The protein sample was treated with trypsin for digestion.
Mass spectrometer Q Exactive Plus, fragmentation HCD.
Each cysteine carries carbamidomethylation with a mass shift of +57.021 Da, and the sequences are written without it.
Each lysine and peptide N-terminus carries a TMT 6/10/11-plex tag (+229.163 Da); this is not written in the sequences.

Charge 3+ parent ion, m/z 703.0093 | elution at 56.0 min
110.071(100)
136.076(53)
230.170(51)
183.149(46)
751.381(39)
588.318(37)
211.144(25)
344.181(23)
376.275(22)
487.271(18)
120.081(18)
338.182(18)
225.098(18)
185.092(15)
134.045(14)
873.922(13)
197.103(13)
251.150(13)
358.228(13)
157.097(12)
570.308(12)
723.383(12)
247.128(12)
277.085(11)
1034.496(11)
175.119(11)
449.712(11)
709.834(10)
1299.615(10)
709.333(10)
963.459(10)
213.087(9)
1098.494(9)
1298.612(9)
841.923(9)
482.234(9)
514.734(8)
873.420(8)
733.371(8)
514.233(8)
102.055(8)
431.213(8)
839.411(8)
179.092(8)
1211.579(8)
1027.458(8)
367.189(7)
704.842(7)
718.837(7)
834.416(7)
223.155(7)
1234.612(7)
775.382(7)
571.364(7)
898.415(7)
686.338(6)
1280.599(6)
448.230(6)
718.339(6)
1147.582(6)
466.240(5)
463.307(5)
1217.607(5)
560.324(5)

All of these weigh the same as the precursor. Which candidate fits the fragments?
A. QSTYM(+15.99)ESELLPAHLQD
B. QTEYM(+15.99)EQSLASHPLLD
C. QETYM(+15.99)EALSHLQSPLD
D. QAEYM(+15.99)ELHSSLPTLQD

C
Per candidate, the matched b and y ions number 2 for A, 7 for B, 14 for C and 2 for D.

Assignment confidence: almost certain, 99%
Explained peaks:
134.045: y1
247.128: y2
344.181: y3
431.213: y4
358.228: b1
487.271: b2
588.318: b3
751.381: b4
898.415: b5
1027.458: b6
1098.494: b7
1211.579: b8
1298.612: b9
718.339: b10^2
570.308: b3-H2O
733.371: b4-H2O
834.416: b5-CH4SO
963.459: b6-CH4SO
1034.496: b7-CH4SO
1147.582: b8-CH4SO
1234.612: b9-CH4SO
1280.599: b9-H2O
709.333: b10-H2O^2
873.420: b13-H2O^2
560.324: a3
723.383: a4
157.097: int. SP-CO
183.149: int. PL-CO
185.092: int. SP
197.103: int. SH-CO
211.144: int. PL
223.155: int. HL-CO
225.098: int. SH
251.150: int. HL
277.085: int. M(+15.99)E
338.182: int. LSH
466.240: int. SHLQ
102.055: E immonium
110.071: H immonium
136.076: Y immonium
230.170: intact tag
709.834: b10-H2O^2 M+1
718.837: b10^2 M+1
873.922: b13-H2O^2 M+1
1299.615: b9 M+1